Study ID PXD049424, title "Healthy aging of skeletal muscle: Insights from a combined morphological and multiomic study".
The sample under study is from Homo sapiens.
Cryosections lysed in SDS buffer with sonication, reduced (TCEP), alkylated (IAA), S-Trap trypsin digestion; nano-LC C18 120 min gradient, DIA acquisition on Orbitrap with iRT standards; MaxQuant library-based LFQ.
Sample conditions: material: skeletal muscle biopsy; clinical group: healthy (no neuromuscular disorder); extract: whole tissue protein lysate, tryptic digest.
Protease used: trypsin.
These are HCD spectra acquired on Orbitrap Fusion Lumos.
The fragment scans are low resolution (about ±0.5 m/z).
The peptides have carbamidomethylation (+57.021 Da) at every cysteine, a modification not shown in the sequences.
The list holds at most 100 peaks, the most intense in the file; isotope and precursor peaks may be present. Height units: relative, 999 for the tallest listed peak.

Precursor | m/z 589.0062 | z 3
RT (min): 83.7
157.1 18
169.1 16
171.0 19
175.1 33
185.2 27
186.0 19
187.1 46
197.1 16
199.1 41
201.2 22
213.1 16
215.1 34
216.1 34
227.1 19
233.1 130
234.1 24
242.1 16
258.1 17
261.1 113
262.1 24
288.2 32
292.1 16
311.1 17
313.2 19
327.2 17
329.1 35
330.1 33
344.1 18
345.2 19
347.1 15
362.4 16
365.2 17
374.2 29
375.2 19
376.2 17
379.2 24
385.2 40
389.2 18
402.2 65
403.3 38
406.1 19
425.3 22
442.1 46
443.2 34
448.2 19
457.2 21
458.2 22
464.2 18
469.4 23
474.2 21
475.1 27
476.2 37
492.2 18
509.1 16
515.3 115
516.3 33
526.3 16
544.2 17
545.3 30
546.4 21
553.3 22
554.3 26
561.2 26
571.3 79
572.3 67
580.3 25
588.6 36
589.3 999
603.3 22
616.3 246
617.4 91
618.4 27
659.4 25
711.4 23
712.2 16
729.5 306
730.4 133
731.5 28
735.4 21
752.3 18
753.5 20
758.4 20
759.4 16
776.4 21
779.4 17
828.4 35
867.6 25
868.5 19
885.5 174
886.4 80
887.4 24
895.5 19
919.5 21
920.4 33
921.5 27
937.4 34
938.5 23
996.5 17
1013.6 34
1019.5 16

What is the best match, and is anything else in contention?
* FLITNYQGVLTLNIR	high, 99%

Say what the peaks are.
157.1 -> y1-H2O; 175.1 -> y1; 233.1 -> a2; 261.1 -> b2; 288.2 -> y2; 374.2 -> b3; 385.2 -> y3-NH3; 402.2 -> y3; 457.2 -> b4-H2O; 475.1 -> b4; 515.3 -> y4; 516.3 -> y4 M+1; 571.3 -> b5-H2O; 616.3 -> y5; 617.4 -> y5 M+1; 711.4 -> y6-H2O; 729.5 -> y6; 730.4 -> y6 M+1; 752.3 -> b6; 828.4 -> y7; 885.5 -> y8; 886.4 -> y8 M+1; 920.4 -> b8-NH3; 937.4 -> b8; 938.5 -> b8 M+1; 1013.6 -> y9